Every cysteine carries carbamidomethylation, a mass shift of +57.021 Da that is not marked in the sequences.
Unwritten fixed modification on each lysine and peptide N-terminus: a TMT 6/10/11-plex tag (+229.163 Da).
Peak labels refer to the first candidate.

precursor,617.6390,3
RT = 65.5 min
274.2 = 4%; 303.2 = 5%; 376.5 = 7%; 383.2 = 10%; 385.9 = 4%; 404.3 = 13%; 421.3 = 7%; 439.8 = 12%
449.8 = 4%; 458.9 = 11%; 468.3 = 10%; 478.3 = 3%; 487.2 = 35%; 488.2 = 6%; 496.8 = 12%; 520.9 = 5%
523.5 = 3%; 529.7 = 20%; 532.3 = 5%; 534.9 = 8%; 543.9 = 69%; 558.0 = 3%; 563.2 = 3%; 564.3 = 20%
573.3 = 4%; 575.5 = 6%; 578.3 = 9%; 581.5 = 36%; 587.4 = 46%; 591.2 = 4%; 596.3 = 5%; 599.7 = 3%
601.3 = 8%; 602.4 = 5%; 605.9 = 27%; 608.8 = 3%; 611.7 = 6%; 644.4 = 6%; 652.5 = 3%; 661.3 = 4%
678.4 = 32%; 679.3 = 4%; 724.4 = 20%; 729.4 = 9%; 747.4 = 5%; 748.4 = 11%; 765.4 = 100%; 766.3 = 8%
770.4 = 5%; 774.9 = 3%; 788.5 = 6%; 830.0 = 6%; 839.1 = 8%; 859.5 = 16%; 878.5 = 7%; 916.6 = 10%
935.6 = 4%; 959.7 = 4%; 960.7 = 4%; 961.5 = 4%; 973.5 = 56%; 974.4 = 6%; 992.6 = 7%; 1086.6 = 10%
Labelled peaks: 303.2 = y2 | 404.3 = y3 | 564.3 = y4 | 678.4 = y5 | 765.4 = y6 | 383.2 = y6++ | 878.5 = y7 | 439.8 = y7++ | 935.6 = y8 | 468.3 = y8++ | 992.6 = y9 | 496.8 = y9++ | 532.3 = y10++ | 644.4 = b3 | 788.5 = b5 | 859.5 = b6 | 916.6 = b7 | 458.9 = b7++ | 973.5 = b8 | 487.2 = b8++ | 1086.6 = b9 | 543.9 = b9++ | 587.4 = b10++ | 724.4 = b12++ | 839.1 = b14++ | 661.3 = y5-NH3 | 747.4 = y6-H2O | 748.4 = y6-NH3 | 770.4 = b5-H2O | 449.8 = b7-H2O++ | 534.9 = b9-H2O++ | 578.3 = b10-H2O++ | 679.3 = y5 isotope | 766.3 = y6 isotope
Possible identities:
* WIDGSAGGISNCTQR [confident, 99%]
Modifications: only the fixed ones
Theoretical neutral mass: 1849.8944 Da
Matched intensity: 74%
Backbone bonds with an ion: 11 of 14
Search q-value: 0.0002
From protein: Protein EURL homolog (EURL, Q9NYK6)
Taxon: Homo sapiens
Measured neutral mass: 1849.895 Da
Stretches of unproven order: W1-D3, G4-S5

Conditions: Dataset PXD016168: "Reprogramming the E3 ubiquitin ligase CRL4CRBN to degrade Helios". Organism of origin: Homo sapiens. Experimental condition: run type: fraction series; strain: Jurkat; material: cells; health: T-cell acute lymphoblastic leukemia cell line; time: 4 hours; tmt channels: vehicle (DMSO) x3, ALV1 1 µM, ALV2 1 µM; fraction: 15. The digesting enzyme was trypsin. Recorded with CID fragmentation (instrument: Orbitrap Fusion Lumos). Fragment m/z values are accurate only to about 0.5.